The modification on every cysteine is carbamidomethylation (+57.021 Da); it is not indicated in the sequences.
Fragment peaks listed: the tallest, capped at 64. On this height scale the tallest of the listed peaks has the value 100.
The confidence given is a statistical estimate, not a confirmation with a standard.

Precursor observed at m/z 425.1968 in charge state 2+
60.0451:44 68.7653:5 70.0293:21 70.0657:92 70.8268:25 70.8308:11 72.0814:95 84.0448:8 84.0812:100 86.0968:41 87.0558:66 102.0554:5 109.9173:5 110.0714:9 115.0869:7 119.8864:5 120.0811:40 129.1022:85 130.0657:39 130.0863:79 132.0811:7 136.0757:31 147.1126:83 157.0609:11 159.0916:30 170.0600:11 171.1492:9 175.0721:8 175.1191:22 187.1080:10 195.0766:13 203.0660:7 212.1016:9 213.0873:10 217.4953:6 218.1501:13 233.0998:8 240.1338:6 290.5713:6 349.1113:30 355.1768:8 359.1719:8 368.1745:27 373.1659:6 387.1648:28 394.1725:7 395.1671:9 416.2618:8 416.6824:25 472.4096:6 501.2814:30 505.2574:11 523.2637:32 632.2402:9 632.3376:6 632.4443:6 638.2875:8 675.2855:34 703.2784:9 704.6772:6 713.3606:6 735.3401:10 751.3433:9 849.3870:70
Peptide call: NPDPWAK with a sodium ion in place of a proton (+21.982 Da) (unlocalised)
Reliability: highly likely
Protein: Serotransferrin (TF, P02787); Protein positions: 565-571; Organism: Homo sapiens; Precursor neutral mass: 848.379 Da
Peak annotations:
60.0451 44 ?
68.7653 5 ?
70.0293 21 ?
70.0657 92 immonium P
70.8268 25 ?
70.8308 11 ?
72.0814 95 ?
84.0448 8 ?
84.0812 100 immonium K-17
86.0968 41 ?
87.0558 66 a1
102.0554 5 ?
109.9173 5 ?
110.0714 9 ?
115.0869 7 ?
119.8864 5 ?
120.0811 40 ?
129.1022 85 y1-18
130.0657 39 ?
130.0863 79 y1-17
132.0811 7 ?
136.0757 31 ?
147.1126 83 y1
157.0609 11 ?
159.0916 30 immonium W
170.0600 11 ?
171.1492 9 ?
175.0721 8 ?
175.1191 22 ?
187.1080 10 ?
195.0766 13 b2-17
203.0660 7 ?
212.1016 9 b2
213.0873 10 ?
217.4953 6 ?
218.1501 13 y2
233.0998 8 ?
240.1338 6 ?
290.5713 6 ?
349.1113 30 b3
355.1768 8 int PWA
359.1719 8 y6-18(2+)
368.1745 27 y6(2+)
373.1659 6 ?
387.1648 28 ?
394.1725 7 ?
395.1671 9 ?
416.2618 8 ?
416.6824 25 parent-17(2+)
472.4096 6 ?
501.2814 30 y4
505.2574 11 ?
523.2637 32 ?
632.2402 9 b5
632.3376 6 ?
632.4443 6 ?
638.2875 8 y5
675.2855 34 a6
703.2784 9 b6
704.6772 6 ?
713.3606 6 ?
735.3401 10 y6
751.3433 9 ?
849.3870 70 parent

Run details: The sample derives from Homo sapiens. Conditions of this sample: material: cerebrospinal fluid. The enzyme used for digestion was trypsin. The data come from Q Exactive. Where isotope peaks gave a fragment's charge, it was converted to its singly charged m/z.